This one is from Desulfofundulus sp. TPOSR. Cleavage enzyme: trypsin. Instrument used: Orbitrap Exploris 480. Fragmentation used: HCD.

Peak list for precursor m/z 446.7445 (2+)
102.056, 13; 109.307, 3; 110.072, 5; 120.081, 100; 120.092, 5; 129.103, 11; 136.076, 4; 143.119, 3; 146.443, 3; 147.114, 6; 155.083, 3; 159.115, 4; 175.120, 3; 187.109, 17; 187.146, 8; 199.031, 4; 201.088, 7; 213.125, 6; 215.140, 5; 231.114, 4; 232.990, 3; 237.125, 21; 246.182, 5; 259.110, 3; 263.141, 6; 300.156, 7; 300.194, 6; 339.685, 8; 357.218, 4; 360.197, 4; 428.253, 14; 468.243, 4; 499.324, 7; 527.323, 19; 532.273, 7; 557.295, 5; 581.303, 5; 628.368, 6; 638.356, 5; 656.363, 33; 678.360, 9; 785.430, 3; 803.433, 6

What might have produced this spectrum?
{"KVEAVEFA": "98%"}

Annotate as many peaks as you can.
102.06 [Imm-E], 120.08 [Imm-F], 201.09 [EA internal], 237.13 [y2], 300.16 [VEA internal], 357.22 [b3], 428.25 [b4], 499.32 [a5], 527.32 [b5], 628.37 [a6], 638.36 [b6-H2O], 656.36 [b6], 785.43 [b7-H2O], 803.43 [b7]

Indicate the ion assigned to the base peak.
For m/z 120.081, the assignment is Imm-F: the immonium ion of phenylalanine.